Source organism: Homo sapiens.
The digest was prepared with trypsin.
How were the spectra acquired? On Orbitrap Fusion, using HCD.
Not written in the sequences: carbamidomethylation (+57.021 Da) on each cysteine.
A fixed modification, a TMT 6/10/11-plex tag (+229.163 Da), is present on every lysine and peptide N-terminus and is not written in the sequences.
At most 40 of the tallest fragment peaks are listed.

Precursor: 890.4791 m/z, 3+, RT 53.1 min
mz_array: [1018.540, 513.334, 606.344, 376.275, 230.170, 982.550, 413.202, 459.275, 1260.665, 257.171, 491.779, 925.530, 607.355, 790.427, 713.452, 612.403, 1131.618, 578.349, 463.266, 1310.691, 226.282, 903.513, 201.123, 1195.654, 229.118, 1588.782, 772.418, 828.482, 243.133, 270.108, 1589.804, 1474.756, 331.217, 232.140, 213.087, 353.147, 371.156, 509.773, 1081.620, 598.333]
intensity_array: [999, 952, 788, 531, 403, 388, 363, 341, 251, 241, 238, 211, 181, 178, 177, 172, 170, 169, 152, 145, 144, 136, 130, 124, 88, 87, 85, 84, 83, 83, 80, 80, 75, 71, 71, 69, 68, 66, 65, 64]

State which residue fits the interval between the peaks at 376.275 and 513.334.
Measured gap 137.059 versus residue mass 137.059: a match to histidine (H).

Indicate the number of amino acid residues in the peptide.
21 residues.

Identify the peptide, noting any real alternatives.
TQFPSLDIEVDGGVGPDTVHK
Match confidence: 99%

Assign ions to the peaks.
- y1 +K, 376.28
- y2 +H, 513.33
- y2²⁺, 257.17
- y3 +V, 612.40
- y4 +T, 713.45
- y5 +D, 828.48
- y6 +P, 925.53
- y6²⁺, 463.27
- y7 +G, 982.55
- y7²⁺, 491.78
- y8 +V, 1081.62
- y10 +GG, 1195.65
- y10²⁺, 598.33
- y11 +D, 1310.69
- b1 +T, 331.22
- b2 +Q, 459.28
- b3 +F, 606.34
- b5 +PS, 790.43
- b6 +L, 903.51
- b7 +D, 1018.54
- b8 +I, 1131.62
- b9 +E, 1260.67
- b11 +VD, 1474.76
- b5-H2O, 772.42
- a3, 578.35
- internal SL, 201.12
- internal PD, 213.09
- internal LD, 229.12
- internal IE, 243.13
- internal GPD, 270.11
- internal GPDT, 371.16
- internal PSLD, 413.20
- cleaved tag, 230.17

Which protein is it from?
Ribulose-phosphate 3-epimerase (RPE, Q96AT9), residues 165 to 185.